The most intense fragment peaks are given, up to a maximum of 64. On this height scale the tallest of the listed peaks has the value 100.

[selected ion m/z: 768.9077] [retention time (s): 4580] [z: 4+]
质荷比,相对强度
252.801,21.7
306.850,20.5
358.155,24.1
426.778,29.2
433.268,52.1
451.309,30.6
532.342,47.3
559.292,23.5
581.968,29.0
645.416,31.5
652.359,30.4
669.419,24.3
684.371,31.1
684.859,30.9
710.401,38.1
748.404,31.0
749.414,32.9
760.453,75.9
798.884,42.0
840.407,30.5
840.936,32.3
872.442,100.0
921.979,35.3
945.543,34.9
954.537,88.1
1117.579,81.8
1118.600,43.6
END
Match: (tmtpro)-QVLDLEDLVFTQGSHFM(ox)ANK(tmtpro)R
Probability: 90%
Molecular formula: C124[13C]14H220N32[15N]4O40S
Precursor mass error: -11.1 ppm
Intensity explained: 42%
Backbone bonds with an ion: 8 of 20
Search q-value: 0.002
Matched peaks: 433.268 [b1], 532.342 [b2], 581.968 [y12(3+)], 645.416 [b3], 652.359 [y9-64(2+)], 684.371 [y9(2+)], 748.404 [y10(2+)], 760.453 [b4], 872.442 [y12(2+)], 921.979 [y13(2+)]

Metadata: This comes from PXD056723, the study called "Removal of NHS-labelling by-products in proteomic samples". Species in the dataset: Homo sapiens and Bos taurus. Sample details: strain: Expi293; material: cell line tryptic peptides; treatment: Tris quench. The enzyme used for digestion was trypsin. Which instrument and fragmentation? Orbitrap Ascend and HCD.